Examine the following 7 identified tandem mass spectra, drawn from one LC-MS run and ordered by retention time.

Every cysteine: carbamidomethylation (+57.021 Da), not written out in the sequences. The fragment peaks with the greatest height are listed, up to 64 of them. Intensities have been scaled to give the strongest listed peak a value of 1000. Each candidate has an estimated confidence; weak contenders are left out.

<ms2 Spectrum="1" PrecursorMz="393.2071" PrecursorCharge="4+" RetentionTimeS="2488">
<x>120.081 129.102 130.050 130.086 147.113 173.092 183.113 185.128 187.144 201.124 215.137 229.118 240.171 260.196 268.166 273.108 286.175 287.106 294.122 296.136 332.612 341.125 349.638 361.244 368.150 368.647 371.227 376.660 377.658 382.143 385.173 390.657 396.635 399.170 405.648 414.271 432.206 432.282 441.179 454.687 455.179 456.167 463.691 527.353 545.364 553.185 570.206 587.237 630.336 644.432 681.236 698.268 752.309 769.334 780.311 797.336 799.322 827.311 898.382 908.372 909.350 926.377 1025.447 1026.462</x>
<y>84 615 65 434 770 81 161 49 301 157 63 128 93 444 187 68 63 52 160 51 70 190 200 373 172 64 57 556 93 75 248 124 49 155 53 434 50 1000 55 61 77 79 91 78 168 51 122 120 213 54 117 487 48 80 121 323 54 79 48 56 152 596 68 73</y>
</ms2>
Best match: GTHCNQVEVIATLK 0.99
Monoisotopic mass: 1568.7981 Da; Explained intensity: 75%
Fragment assignments: {"y1-H2O": 129.10, "y1-NH3": 130.09, "y1": 147.11, "int(AT)": 173.09, "int(IA)": 185.13, "int(TL-CO)": 187.14, "int(VE-CO)": 201.12, "int(TL)": 215.14, "int(VE)": 229.12, "y2": 260.20, "int(IAT-H2O)": 268.17, "int(IAT)": 286.18, "b3": 296.14, "b6-NH3^2": 341.13, "b6^2": 349.64, "y3": 361.24, "b7-NH3^2": 390.66, "b7^2": 399.17, "y4-H2O": 414.27, "y4": 432.28, "b8-H2O^2": 454.69, "b8-NH3^2": 455.18, "b4": 456.17, "b8^2": 463.69, "y5-H2O": 527.35, "y5": 545.36, "b5-NH3": 553.19, "b5": 570.21, "y6": 644.43, "b6-NH3": 681.24, "b6": 698.27, "b7-NH3": 780.31, "b7": 797.34, "a8": 898.38, "b8-H2O": 908.37, "b8-NH3": 909.35, "b8": 926.38, "b9": 1025.45}

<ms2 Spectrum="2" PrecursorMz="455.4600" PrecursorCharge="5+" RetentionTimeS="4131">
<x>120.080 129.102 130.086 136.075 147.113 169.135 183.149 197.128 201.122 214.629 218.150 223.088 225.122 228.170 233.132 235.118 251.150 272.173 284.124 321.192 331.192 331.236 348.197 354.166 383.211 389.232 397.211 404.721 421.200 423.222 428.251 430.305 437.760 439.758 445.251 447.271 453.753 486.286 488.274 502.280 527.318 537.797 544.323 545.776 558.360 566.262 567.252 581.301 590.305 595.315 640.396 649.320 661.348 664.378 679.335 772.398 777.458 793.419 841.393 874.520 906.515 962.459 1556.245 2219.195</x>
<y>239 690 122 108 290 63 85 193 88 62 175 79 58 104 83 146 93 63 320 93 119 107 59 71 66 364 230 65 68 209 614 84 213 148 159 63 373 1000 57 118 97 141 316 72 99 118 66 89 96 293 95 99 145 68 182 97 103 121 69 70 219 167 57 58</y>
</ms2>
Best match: VKLEGHELPADLPPHLVPPSK 0.99
Monoisotopic mass: 2272.2580 Da; Explained intensity: 69%
Fragment assignments: {"y1-H2O": 129.10, "y1-NH3": 130.09, "y1": 147.11, "int(VP-CO)": 169.14, "int(VP)": 197.13, "y4^2": 214.63, "b2": 228.17, "int(PH)": 235.12, "int(HL)": 251.15, "int(PAD)": 284.12, "y3": 331.19, "y7^2": 389.23, "b7^2": 397.21, "int(DLPP)": 423.22, "y4": 428.25, "y8^2": 437.76, "b8-NH3^2": 445.25, "int(PHLV)": 447.27, "b8^2": 453.75, "y9^2": 486.29, "b9^2": 502.28, "b5": 527.32, "b10^2": 537.80, "int(PPHLV)": 544.32, "b11^2": 595.32, "y6": 640.40, "b6": 664.38, "y7": 777.46, "b7": 793.42, "y8": 874.52, "b8": 906.52}

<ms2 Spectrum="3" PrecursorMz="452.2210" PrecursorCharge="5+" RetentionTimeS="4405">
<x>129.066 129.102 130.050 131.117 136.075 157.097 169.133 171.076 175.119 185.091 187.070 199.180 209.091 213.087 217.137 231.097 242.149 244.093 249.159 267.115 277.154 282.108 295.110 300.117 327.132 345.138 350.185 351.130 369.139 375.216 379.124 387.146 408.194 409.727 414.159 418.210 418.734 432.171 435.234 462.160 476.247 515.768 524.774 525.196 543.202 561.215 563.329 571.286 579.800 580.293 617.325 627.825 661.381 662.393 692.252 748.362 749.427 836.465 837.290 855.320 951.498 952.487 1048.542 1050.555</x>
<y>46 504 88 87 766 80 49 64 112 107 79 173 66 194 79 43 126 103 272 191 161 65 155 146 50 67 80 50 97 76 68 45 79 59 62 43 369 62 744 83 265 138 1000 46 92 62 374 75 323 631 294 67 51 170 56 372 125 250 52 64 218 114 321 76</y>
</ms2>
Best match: GGETSEMYLIQPDSSVKPYR 0.99
Monoisotopic mass: 2256.0732 Da; Explained intensity: 75%
Fragment assignments: {"imm Y": 136.08, "y1": 175.12, "int(PD-CO)": 185.09, "int(GE)": 187.07, "int(PD)": 213.09, "int(ET)": 231.10, "int(IQ)": 242.15, "b3": 244.09, "int(YL-CO)": 249.16, "int(MY-CO)": 267.12, "int(YL)": 277.15, "int(PDS-H2O)": 282.11, "int(MY)": 295.11, "int(PDS)": 300.12, "b4-H2O": 327.13, "b4": 345.14, "y9^3": 350.19, "y6^2": 375.22, "int(MYL)": 408.19, "y7-H2O^2": 409.73, "b5-H2O": 414.16, "y3-NH3": 418.21, "y7^2": 418.73, "b5": 432.17, "y3": 435.23, "y8^2": 476.25, "y9-H2O^2": 515.77, "y9^2": 524.77, "b6-H2O": 543.20, "b6": 561.22, "y4": 563.33, "y10-H2O^2": 579.80, "y10-NH3^2": 580.29, "y5": 662.39, "b7": 692.25, "y6": 749.43, "y7": 836.47, "b8": 855.32, "y8": 951.50, "y9": 1048.54}

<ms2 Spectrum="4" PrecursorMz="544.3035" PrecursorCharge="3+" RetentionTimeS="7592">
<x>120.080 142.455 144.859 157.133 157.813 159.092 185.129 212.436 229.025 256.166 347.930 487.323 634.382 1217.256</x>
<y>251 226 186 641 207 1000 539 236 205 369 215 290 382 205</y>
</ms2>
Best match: LAALADQWQFLVQK 0.90
Monoisotopic mass: 1629.8879 Da; Explained intensity: 70%
Fragment assignments: {"imm F": 120.08, "a2": 157.13, "imm W": 159.09, "b2": 185.13, "b3": 256.17, "y4": 487.32, "y5": 634.38}

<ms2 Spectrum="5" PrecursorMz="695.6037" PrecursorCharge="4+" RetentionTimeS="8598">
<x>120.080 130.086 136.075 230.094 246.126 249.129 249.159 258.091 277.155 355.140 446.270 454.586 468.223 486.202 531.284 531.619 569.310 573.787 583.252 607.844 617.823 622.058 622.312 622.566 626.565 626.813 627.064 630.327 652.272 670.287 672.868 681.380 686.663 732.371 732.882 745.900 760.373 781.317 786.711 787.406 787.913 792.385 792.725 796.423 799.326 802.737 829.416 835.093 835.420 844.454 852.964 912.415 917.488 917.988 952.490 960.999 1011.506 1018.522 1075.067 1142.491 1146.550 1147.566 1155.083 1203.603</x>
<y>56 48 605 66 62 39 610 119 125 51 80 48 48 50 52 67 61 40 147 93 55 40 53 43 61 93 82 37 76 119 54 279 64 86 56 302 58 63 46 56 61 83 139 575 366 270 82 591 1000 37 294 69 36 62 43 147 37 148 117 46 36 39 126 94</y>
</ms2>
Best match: YIPPCLDSELTEFPLRMRDWLK 0.99
Monoisotopic mass: 2778.3873 Da; Explained intensity: 79%
Fragment assignments: {"imm F": 120.08, "y1-NH3": 130.09, "imm Y": 136.08, "int(PC-CO)": 230.09, "a2": 249.16, "int(PC)": 258.09, "b2": 277.16, "int(PPC)": 355.14, "y3": 446.27, "y10^3": 454.59, "int(PCLD)": 486.20, "y12^3": 531.28, "y12^3 isotope": 531.62, "int(PPCLD)": 583.25, "y9^2": 607.84, "y20^4": 626.57, "y20^4 isotope": 626.81, "y20^4 2nd isotope": 627.06, "int(PPCLDS)": 670.29, "y10-NH3^2": 672.87, "y10^2": 681.38, "y11^2": 745.90, "y12-H2O^2": 787.41, "y12-NH3^2": 787.91, "y12^2": 796.42, "y19^3": 802.74, "y20^3": 835.09, "y20^3 isotope": 835.42, "y13-NH3^2": 844.45, "y13^2": 852.96, "y14^2": 917.49, "y14^2 isotope": 917.99, "y15-NH3^2": 952.49, "y15^2": 961.00, "y16^2": 1018.52, "y17^2": 1075.07, "y18-NH3^2": 1146.55, "y18^2": 1155.08, "y19^2": 1203.60}

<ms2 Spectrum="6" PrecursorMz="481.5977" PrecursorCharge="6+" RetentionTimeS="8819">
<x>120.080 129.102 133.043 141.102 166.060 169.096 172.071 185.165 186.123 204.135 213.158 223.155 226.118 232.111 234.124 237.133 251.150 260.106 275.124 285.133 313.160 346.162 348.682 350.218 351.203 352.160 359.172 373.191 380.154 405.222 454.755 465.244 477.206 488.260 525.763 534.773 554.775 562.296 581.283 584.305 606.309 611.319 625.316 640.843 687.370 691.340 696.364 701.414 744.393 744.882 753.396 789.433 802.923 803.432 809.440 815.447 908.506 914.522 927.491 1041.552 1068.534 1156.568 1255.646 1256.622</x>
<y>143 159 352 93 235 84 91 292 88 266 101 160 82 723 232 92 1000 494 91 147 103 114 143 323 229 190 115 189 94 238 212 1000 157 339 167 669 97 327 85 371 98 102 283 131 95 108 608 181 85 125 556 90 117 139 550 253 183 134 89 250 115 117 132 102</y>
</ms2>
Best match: LHVDPENFRLLGNVLVCVLAHHFGK 0.99
Monoisotopic mass: 2883.5330 Da; Explained intensity: 82%
Fragment assignments: {"imm F": 120.08, "y1-H2O": 129.10, "imm C(cam)": 133.04, "int(GN)": 172.07, "int(VL-CO)": 185.17, "y2-H2O": 186.12, "y2": 204.14, "int(VL)": 213.16, "a2": 223.16, "int(VC-CO)": 232.11, "int(HV)": 237.13, "b2": 251.15, "int(VC)": 260.11, "int(HH)": 275.12, "int(HF)": 285.13, "y5^2": 313.16, "int(AHH)": 346.16, "y6^2": 348.68, "b3": 350.22, "y3": 351.20, "int(HVD)": 352.16, "int(VCV)": 359.17, "int(LVC)": 373.19, "y7^2": 405.22, "y8^2": 454.76, "b4": 465.24, "y4": 488.26, "y9^2": 534.77, "b9^2": 554.78, "b5": 562.30, "y10^2": 584.31, "b10^2": 611.32, "y5": 625.32, "y11^2": 640.84, "b12-H2O^2": 687.37, "b6": 691.34, "y6": 696.36, "b13-H2O^2": 744.39, "b13-NH3^2": 744.88, "b13^2": 753.40, "b14^2": 802.92, "b14^2 isotope": 803.43, "y7": 809.44, "y8": 908.51, "y9": 1068.53}

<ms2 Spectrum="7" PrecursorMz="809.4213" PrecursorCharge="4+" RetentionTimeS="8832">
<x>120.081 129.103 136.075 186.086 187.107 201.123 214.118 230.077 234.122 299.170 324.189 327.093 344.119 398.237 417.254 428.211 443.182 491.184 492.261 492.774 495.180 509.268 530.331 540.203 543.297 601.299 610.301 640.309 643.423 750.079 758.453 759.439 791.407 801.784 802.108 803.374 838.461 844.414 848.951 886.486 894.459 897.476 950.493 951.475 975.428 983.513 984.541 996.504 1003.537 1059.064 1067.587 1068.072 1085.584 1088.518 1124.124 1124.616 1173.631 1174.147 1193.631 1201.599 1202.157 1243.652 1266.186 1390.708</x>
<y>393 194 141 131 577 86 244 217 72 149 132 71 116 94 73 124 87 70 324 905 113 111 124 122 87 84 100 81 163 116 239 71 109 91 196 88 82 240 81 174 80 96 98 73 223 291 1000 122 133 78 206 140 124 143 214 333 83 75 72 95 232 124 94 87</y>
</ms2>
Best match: GGVNDNFQGVLQNVRFVFGTTPEDILRNK 0.99
Monoisotopic mass: 3233.6582 Da; Explained intensity: 57%
Fragment assignments: {"imm F": 120.08, "y1-H2O": 129.10, "int(QG)": 186.09, "b3": 214.12, "int(ND)": 230.08, "int(NDN)": 344.12, "int(QGVL)": 398.24, "y3": 417.25, "b5": 443.18, "int(NDNF)": 491.18, "y8^2": 492.77, "y4": 530.33, "b6-NH3": 540.20, "y9^2": 543.30, "y5": 643.42, "y6": 758.45, "y21^3": 801.78, "y8": 984.54, "b18^2": 996.50, "y17^2": 1003.54, "y18-NH3^2": 1059.06, "y18^2": 1067.59, "y9": 1085.58, "y19^2": 1124.12, "y19^2 isotope": 1124.62, "y20^2": 1173.63, "y21-NH3^2": 1193.63, "y21^2": 1202.16, "y11": 1243.65, "y22^2": 1266.19, "y12": 1390.71}

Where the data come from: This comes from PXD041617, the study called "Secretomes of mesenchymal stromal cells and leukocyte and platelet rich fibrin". The sample material stems from Homo sapiens. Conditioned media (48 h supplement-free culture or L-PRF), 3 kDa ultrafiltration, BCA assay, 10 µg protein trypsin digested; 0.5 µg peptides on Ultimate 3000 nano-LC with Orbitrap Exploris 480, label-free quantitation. Sample conditions: material: L-PRF conditioned medium; extract: conditioned medium, 3 kDa ultrafiltration. Protein digestion was performed with trypsin. Frag. method: HCD.